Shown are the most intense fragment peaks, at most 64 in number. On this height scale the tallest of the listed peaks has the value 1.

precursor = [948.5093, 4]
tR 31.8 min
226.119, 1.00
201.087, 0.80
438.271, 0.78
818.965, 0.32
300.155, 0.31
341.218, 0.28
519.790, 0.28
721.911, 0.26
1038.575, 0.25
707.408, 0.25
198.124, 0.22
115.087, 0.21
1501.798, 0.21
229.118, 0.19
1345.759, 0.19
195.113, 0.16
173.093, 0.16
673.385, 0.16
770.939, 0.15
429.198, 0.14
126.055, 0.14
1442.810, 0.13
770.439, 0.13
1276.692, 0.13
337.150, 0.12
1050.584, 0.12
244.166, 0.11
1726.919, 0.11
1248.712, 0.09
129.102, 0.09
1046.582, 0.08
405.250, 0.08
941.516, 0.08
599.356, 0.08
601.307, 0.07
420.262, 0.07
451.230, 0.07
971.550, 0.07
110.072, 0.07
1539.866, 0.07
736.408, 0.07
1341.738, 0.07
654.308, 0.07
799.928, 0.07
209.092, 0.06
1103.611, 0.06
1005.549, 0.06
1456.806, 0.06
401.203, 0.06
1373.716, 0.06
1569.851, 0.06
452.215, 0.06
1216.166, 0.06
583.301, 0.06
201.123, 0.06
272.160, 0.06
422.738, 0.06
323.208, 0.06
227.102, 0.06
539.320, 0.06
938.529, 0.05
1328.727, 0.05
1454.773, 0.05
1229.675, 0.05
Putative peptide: AEVEPQPQPEPTPVREEIKPPPPPLPPHPATPPPK - very high, 99%
Precursor error: -0.3 ppm | Backbone bonds with an ion: 18 of 34 | From protein: Glyceraldehyde-3-phosphate dehydrogenase, testis-specific (GAPDHS, O14556) | Protein positions: 34-68
Peaks accounted for:
226.119, 1.00 "PQ internal"
201.087, 0.80 "b2"
438.271, 0.78 "y4"
818.965, 0.32 "y16++"
300.155, 0.31 "b3"
341.218, 0.28 "y3"
519.790, 0.28 "y10++"
721.911, 0.26 "y14++"
1038.575, 0.25 "y10"
707.408, 0.25 "y7"
198.124, 0.22 "PQ-CO internal"
115.087, 0.21 "none"
1501.798, 0.21 "none"
229.118, 0.19 "EV internal"
1345.759, 0.19 "y13"
195.113, 0.16 "PP internal"
173.093, 0.16 "a2"
673.385, 0.16 "y13++"
770.939, 0.15 "y15++ M+1"
429.198, 0.14 "b4"
126.055, 0.14 "none"
1442.810, 0.13 "y14"
770.439, 0.13 "y15++"
1276.692, 0.13 "none"
337.150, 0.12 "none"
1050.584, 0.12 "none"
244.166, 0.11 "y2"
1726.919, 0.11 "none"
1248.712, 0.09 "y12"
129.102, 0.09 "y1-H2O"
1046.582, 0.08 "y29+++"
405.250, 0.08 "PPPL internal"
941.516, 0.08 "y9"
599.356, 0.08 "PPPPPL internal"
601.307, 0.07 "PPHPAT internal"
420.262, 0.07 "y4-H2O"
451.230, 0.07 "PQPQ internal"
971.550, 0.07 "none"
110.072, 0.07 "immonium H"
1539.866, 0.07 "y15"
736.408, 0.07 "none"
1341.738, 0.07 "none"
654.308, 0.07 "b6"
799.928, 0.07 "none"
209.092, 0.06 "EP-H2O internal"
1103.611, 0.06 "none"
1005.549, 0.06 "none"
1456.806, 0.06 "y27++"
401.203, 0.06 "a4"
1373.716, 0.06 "none"
1569.851, 0.06 "none"
452.215, 0.06 "EPQP internal"
1216.166, 0.06 "none"
583.301, 0.06 "none"
201.123, 0.06 "EV-CO internal"
272.160, 0.06 "a3"
422.738, 0.06 "y8++"
323.208, 0.06 "y3-H2O"
227.102, 0.06 "EP internal"
539.320, 0.06 "y5"
938.529, 0.05 "none"
1328.727, 0.05 "y13-NH3"
1454.773, 0.05 "none"
1229.675, 0.05 "none"

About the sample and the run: The material is from Homo sapiens. Sample conditions: material: ejaculated spermatozoa. enzyme=trypsin. Fragmentation mode: HCD.